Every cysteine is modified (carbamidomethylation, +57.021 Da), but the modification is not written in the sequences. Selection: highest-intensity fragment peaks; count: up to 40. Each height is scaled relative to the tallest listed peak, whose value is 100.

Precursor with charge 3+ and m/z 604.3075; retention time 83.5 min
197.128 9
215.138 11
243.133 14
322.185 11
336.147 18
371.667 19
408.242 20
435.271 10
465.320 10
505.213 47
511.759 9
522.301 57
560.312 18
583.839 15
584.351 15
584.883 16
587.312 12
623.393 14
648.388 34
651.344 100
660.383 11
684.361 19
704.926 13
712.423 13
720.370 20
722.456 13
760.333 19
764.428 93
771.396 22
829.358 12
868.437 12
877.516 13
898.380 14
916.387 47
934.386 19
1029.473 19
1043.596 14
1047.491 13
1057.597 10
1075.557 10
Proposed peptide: [Gln->pyro-Glu]-QQHQPSASSILESLFR (0.99)
PTMs: cyclisation to pyroglutamate on the N-terminus
Calculated mass: 1809.9010 Da
Intensity explained: 60%
Bond coverage: 8 of 15
From protein: Ubiquitin carboxyl-terminal hydrolase 24 (USP24, Q9UPU5)
Stretches of unproven order: Q1-Q4, P5-A7, F15-R16
Assignments: internal-LE-CO 215.138; internal-LE 243.133; y2 322.185; b6-H2O++ 336.147; b7-H2O++ 371.667; y3 435.271; b4 505.213; y4 522.301; y5 651.344; b7 760.333; y6 764.428; b8-H2O 829.358; y7 877.516; b9-H2O 916.387; b9 934.386; b10-H2O 1029.473; b10 1047.491

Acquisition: The sample was obtained from Homo sapiens. Sample details: strain: BT-474; material: cultured breast cancer cells; extract: full proteome, hydrophilic strong anion exchange fractionation; fraction: 6. Proteolysis: trypsin. Fragment ions were generated by HCD.